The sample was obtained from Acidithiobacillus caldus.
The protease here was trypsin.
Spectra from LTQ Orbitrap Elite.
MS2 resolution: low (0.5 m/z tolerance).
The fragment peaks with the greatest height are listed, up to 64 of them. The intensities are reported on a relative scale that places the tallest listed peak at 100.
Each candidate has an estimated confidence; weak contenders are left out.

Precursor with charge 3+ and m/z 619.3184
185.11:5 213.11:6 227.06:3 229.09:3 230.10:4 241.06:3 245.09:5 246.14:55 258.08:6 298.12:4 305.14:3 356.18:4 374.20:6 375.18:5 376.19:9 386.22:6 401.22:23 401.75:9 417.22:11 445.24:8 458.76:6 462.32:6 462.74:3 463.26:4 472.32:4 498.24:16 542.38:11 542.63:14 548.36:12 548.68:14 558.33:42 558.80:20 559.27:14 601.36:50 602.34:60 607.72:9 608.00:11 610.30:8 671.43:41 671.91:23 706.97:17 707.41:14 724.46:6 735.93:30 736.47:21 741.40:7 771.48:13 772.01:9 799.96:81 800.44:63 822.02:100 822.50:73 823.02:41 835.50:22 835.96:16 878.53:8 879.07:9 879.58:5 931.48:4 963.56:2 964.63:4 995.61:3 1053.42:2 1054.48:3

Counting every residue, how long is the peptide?
It contains 15 residues.

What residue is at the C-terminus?
Arginine, symbol R.

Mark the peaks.
  417.22 y3
  401.22 y6++
  458.76 y7++
  558.33 y9++
  671.43 y11++
  735.93 y12++
  799.96 y13++
  835.50 y14++
  258.08 b2
  386.22 b3
  741.40 b6
  498.24 b4-NH3
  610.30 b5-H2O
  724.46 b6-NH3
  230.10 a2

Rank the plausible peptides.
1) WAQELLAQDIRDNQR: 0.99

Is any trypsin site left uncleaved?
1 missed: after R11.